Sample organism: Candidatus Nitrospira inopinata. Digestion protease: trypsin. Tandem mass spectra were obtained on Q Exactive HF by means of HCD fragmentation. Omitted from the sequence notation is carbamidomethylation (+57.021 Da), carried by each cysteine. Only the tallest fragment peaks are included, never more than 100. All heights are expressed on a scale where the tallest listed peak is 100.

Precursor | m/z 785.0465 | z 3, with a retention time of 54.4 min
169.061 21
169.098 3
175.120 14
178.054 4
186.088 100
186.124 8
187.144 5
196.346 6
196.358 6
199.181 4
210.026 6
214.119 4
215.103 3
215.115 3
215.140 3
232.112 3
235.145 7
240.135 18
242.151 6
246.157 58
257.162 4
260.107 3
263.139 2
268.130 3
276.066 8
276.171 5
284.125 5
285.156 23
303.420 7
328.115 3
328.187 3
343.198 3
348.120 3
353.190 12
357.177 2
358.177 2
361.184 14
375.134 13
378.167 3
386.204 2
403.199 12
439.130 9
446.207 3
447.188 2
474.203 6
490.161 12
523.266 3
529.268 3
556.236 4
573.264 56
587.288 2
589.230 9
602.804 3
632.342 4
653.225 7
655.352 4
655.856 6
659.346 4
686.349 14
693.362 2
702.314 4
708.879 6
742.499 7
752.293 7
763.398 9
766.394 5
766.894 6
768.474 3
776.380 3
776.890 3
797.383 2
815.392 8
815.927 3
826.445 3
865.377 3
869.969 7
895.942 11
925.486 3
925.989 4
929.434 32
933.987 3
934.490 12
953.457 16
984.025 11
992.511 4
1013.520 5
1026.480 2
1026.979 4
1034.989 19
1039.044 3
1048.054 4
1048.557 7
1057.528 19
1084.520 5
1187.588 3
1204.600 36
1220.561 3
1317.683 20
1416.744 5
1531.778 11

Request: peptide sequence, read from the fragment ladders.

A neutral mass of 2352.118 Da follows from the precursor at m/z 785.0465 with charge 3+.

For the y series, read from the C-terminus and start from water plus a proton (19.018):
y1 175.120: +156.102 = R
y2 246.157: +71.037 = A
y3 361.184: +115.027 = D
y5 573.264: +212.080 = a gap consistent with D + P
y6 686.349: +113.085 = L/I
y7 815.392: +129.043 = E
y8 929.434: +114.042 = N
y9 1057.528: +128.094 = K
y10 1204.600: +147.072 = F
y11 1317.683: +113.083 = L/I
y12 1416.744: +99.061 = V
y13 1531.778: +115.034 = D
The gap from the last y ion to the whole peptide (MH+) is 821.35, which corresponds to an unread stretch

With a proton (1.007) as the starting point, the b ladder from the N-terminus reads:
b2 186.088: +185.081 = a gap consistent with A + N, or G + Q
b3 285.156: +99.068 = V

Between the cleavages of b 285.156 and y 1531.778, by the precursor mass: 537.20 = an unread stretch

What the steps support is {185.081}V{537.20}DVLFKNEL{212.080}DAR; they leave the rest open. I and L are not distinguished.

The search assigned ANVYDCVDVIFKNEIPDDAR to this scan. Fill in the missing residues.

AN accounts for the 185.081 gap (calc. 185.080).
YDC(+57.02)V accounts for the 537.20 gap (calc. 537.189).
PD accounts for the 212.080 gap (calc. 212.080).
Its calculated mass is 2352.106 Da, and the precursor gives 2352.118.

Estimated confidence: near certain, 99%
What each peak is:
mz,ion
169.061,b2-NH3+
175.120,y1+
186.088,b2+
186.124,internal-NV-CO
214.119,internal-NV
215.103,internal-VD
232.112,internal-CV-CO
235.145,internal-VY-CO
246.157,y2+
257.162,a3+
260.107,internal-CV
263.139,internal-VY
268.130,b3-NH3+
276.066,internal-DC
276.171,internal-FK
285.156,b3+
328.115,internal-PDD
328.187,internal-DVI
357.177,internal-NEI
361.184,y3+
375.134,internal-DCV
378.167,internal-VYD
439.130,internal-YDC
474.203,internal-CVDV
490.161,internal-DCVD
529.268,y9++
556.236,y5-NH3+
573.264,y5+
602.804,y10++
659.346,y11++
686.349,y6+
708.879,y12++
766.394,y13++
766.894,y13++ 13C
797.383,y7-H2O+
815.392,y7+
815.927,y14++
895.942,y15++
929.434,y8+
953.457,y16++
1026.480,y17-NH3++
1026.979,y17-NH3++ 13C
1034.989,y17++
1057.528,y9+
1084.520,y18++
1204.600,y10+
1317.683,y11+
1416.744,y12+
1531.778,y13+